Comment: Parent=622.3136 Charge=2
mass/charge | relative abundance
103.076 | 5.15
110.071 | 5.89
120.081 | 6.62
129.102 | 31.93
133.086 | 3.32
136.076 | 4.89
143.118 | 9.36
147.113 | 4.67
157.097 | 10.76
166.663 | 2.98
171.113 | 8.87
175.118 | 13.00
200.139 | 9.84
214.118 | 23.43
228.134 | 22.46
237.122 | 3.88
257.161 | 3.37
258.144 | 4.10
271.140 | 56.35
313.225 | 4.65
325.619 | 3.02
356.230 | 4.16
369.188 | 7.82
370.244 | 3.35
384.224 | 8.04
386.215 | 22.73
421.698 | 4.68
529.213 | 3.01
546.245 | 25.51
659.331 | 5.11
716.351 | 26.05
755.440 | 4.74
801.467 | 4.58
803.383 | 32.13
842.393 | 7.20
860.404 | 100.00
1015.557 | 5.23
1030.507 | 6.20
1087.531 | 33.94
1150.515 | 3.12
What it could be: {"[Carbamyl]-LGGLGSGIC[Carbamidomethyl]PNR": "secure, 99%"}
Modifications: carbamylation on the N-terminus and carbamidomethylation on C9
Formula: C50H86N18O17S
Theoretical neutral mass: 1242.6139 Da
Share of listed intensity explained: 85%
Cleavages seen: 10 of 11
Taxon: Homo sapiens
Explained peaks:
860.404	y8
271.140	b3
1087.531	y11
803.383	y7
129.102	a1
716.351	y6
546.245	y4
214.118	b2
386.215	y3
228.134	int. GGL
175.118	y1
157.097	b1
143.118	int. GL-CO
171.113	int. GL
384.224	b4
369.188	y3-NH3
842.393	y8-H2O
1030.507	y10
659.331	y5
421.698	y8-H2O++
356.230	a4
258.144	int. LGS

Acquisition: The origin of the sample is Homo sapiens. The sample: clinical group: histologically normal; time: adult; material: liver; extract: basic reversed-phase peptide fractionation; method: basic reversed-phase fractionation, LTQ Orbitrap Velos; fraction: 24. Fragmentation type: HCD.